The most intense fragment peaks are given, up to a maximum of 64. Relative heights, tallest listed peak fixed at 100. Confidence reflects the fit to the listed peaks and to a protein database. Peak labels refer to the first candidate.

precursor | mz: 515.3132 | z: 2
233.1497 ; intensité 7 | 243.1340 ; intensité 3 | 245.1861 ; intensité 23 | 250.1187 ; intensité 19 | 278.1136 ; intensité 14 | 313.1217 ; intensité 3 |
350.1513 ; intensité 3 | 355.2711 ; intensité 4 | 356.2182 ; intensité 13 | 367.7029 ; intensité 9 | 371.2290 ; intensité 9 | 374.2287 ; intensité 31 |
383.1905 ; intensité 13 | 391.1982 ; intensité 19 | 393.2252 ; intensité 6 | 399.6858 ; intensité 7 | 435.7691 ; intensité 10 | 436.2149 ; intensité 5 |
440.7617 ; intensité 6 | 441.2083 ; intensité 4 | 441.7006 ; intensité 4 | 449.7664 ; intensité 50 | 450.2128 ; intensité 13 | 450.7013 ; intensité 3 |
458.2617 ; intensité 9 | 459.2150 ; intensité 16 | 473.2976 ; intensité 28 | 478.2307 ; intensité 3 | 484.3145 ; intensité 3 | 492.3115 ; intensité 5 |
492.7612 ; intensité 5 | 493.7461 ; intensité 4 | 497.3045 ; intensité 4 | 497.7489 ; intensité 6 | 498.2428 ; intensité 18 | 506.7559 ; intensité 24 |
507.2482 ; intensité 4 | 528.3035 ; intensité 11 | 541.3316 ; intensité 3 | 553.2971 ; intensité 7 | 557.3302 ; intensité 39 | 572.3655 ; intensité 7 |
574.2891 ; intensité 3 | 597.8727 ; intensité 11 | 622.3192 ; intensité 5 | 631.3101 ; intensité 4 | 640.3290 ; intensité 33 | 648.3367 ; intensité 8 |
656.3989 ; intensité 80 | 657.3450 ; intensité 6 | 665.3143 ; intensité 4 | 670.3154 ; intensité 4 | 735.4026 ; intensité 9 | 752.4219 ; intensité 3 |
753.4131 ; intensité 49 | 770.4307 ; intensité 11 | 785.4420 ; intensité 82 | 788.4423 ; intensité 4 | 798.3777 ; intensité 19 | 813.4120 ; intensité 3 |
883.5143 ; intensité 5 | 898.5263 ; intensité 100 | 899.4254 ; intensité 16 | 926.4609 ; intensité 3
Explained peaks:
- 245.1861: y2
- 374.2287: y3
- 473.2976: y4
- 572.3655: y5
- 788.4423: y7
- 458.2617: b4
- 557.3302: b5
- 656.3989: b6
- 785.4420: b7
- 393.2252: b7²⁺
- 898.5263: b8
- 449.7664: b8²⁺
- 356.2182: y3-H2O
- 770.4307: y7-H2O
- 883.5143: y8-H2O
- 440.7617: b8-H2O²⁺
- 243.1340: internal EL
Possible sequences: {"KISEVVELL": "confident, 99%"}
Precursor error: +0.1 ppm
Bond coverage: 6 of 8
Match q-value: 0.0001
Neutral mass: 1028.612 Da
Residues whose order the peaks leave open: K1-I2, S3-E4

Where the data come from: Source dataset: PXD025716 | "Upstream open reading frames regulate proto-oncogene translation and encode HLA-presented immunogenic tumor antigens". Biological source: Homo sapiens. Sample conditions: material: CD34-enriched hematopoietic progenitor cells from mobilized blood; clinical group: benign (no hematological malignancy); extract: HLA class I peptides (W6/32 immunoaffinity); method: nano-LC-MS/MS, Orbitrap Fusion Lumos, CID, positive. The analysis was done without digesting the sample with a protease. MS2 fragmentation method: CID.